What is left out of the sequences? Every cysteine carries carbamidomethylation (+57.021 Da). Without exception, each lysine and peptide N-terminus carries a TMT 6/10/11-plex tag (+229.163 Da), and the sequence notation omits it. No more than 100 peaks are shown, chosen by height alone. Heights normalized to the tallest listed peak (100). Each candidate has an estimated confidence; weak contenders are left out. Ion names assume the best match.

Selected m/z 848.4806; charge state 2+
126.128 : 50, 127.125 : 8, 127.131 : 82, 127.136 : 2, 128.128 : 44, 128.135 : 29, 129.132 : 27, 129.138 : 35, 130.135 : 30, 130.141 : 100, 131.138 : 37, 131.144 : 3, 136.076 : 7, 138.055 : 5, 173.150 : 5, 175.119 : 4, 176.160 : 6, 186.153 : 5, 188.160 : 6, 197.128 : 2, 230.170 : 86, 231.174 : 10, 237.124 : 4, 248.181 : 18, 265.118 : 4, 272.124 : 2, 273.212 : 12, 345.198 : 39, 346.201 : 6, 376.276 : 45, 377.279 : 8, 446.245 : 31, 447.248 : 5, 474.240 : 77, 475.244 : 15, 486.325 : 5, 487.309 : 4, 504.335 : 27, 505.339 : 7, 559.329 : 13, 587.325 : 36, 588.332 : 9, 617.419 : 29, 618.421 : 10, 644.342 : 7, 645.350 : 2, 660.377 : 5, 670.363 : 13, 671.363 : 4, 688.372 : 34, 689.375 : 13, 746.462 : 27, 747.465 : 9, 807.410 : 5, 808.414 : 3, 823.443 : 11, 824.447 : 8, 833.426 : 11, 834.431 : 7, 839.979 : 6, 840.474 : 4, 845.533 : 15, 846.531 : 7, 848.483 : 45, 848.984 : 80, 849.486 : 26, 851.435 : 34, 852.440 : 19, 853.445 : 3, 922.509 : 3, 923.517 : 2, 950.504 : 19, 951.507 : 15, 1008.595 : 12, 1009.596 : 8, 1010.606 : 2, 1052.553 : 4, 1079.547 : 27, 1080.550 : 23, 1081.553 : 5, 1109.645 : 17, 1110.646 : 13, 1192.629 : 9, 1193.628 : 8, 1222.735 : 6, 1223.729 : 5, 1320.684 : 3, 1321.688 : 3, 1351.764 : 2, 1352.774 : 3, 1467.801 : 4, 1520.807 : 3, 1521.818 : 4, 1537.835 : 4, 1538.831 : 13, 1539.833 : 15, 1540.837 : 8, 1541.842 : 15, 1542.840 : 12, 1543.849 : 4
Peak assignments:
376.276: y1 +K
504.335: y2 +Q
617.419: y3 +L
746.462: y4 +E
845.533: y5 +V
1008.595: y6 +Y
1109.645: y7 +T
1222.735: y8 +I
1351.764: y9 +E
345.198: b1 +D
474.240: b2 +E
587.325: b3 +I
688.372: b4 +T
851.435: b5 +Y
950.504: b6 +V
1079.547: b7 +E
1192.629: b8 +L
1320.684: b9 +Q
486.325: y2-18
487.309: y2-17
670.363: b4-18
833.426: b5-18
446.245: a2
559.329: a3
660.377: a4
823.443: a5
922.509: a6
848.483: precursor^2+
237.124: internal TY-28
265.118: internal TY
136.076: Y immonium
230.170: whole tag
126.128: reporter ion
127.125: reporter ion
127.131: reporter ion
127.136: reporter ion
128.128: reporter ion
128.135: reporter ion
129.132: reporter ion
129.138: reporter ion
130.135: reporter ion
130.141: reporter ion
131.138: reporter ion
131.144: reporter ion
231.174: whole tag isotope
346.201: b1 isotope
377.279: y1 isotope
447.248: a2 isotope
475.244: b2 isotope
505.339: y2 isotope
588.332: b3 isotope
618.421: y3 isotope
671.363: b4-18 isotope
689.375: b4 isotope
747.465: y4 isotope
824.447: a5 isotope
834.431: b5-18 isotope
846.531: y5 isotope
848.984: precursor^2+ isotope
849.486: precursor^2+ 2nd isotope
852.440: b5 isotope
853.445: b5 2nd isotope
923.517: a6 isotope
951.507: b6 isotope
1009.596: y6 isotope
1010.606: y6 2nd isotope
1080.550: b7 isotope
1081.553: b7 2nd isotope
1110.646: y7 isotope
1193.628: b8 isotope
1223.729: y8 isotope
1321.688: b9 isotope
1352.774: y9 isotope
Candidate peptides:
1. DEITYVELQK - 0.99
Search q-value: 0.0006; Protein match: Heterogeneous nuclear ribonucleoprotein U (HNRNPU, Q00839); Observed mass: 1694.947 Da; Peptide ends: one end was not made by the enzyme; Order not fixed by the main ion series: none

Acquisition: The sample analysed here came from Homo sapiens. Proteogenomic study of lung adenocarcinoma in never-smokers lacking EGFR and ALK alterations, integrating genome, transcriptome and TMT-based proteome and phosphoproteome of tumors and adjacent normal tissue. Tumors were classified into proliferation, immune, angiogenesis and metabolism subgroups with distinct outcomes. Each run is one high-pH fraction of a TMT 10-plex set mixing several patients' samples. Experimental condition: material: lung tissue; clinical group: never-smoker lung adenocarcinoma without EGFR or ALK alteration; extract: tryptic peptides, high-pH reversed-phase fraction, global proteome; fraction: 4. The enzyme used for digestion was trypsin. Fragment spectra were generated by HCD and measured on Q Exactive.